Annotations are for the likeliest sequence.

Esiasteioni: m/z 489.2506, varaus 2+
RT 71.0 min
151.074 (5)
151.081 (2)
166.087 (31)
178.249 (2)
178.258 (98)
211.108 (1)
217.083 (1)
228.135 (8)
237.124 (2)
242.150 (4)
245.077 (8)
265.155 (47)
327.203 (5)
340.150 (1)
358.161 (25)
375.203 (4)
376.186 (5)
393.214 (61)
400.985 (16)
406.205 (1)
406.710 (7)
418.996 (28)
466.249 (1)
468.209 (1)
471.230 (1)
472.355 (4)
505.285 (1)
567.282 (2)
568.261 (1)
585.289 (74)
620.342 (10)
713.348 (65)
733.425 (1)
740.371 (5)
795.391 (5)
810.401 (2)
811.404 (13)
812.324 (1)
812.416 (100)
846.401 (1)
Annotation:
| m/z | ion |
|---|---|
| 166.087 | y1 +F |
| 265.155 | y2 +V |
| 393.214 | y3 +Q |
| 620.342 | y5 +QV |
| 733.425 | y6 +I |
| 245.077 | b2 +DE |
| 358.161 | b3 +I |
| 585.289 | b5 +QV |
| 713.348 | b6 +Q |
| 812.416 | b7 +V |
| 375.203 | y3-H2O |
| 376.186 | y3-NH3 |
| 340.150 | b3-H2O |
| 468.209 | b4-H2O |
| 567.282 | b5-H2O |
| 568.261 | b5-NH3 |
| 795.391 | b7-NH3 |
| 217.083 | a2 |
| 228.135 | int. QV |
| 242.150 | int. IQ |
| 327.203 | int. VQV |
Ranking:
#1 DEIQVQVF (confidence 0.99)
Molecular formula: C44H68N10O15
Calculated mass: 976.4866 Da
Explained intensity: 70%
Protein: Nuclear pore membrane glycoprotein 210 (NUP210, Q8TEM1)
Location: 1276-1283
Organism: Homo sapiens
Measured neutral mass: 976.487 Da
Residues the ladder does not order: D1-E2, Q4-V5

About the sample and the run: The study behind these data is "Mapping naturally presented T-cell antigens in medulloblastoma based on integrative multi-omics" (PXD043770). The sample is from Homo sapiens. Sample conditions: material: brain tumor tissue; clinical group: medulloblastoma; extract: HLA class I immunoprecipitation (W6/32). Digestion protocol: none (no protease). Spectra were recorded on Orbitrap Fusion Lumos using CID fragmentation.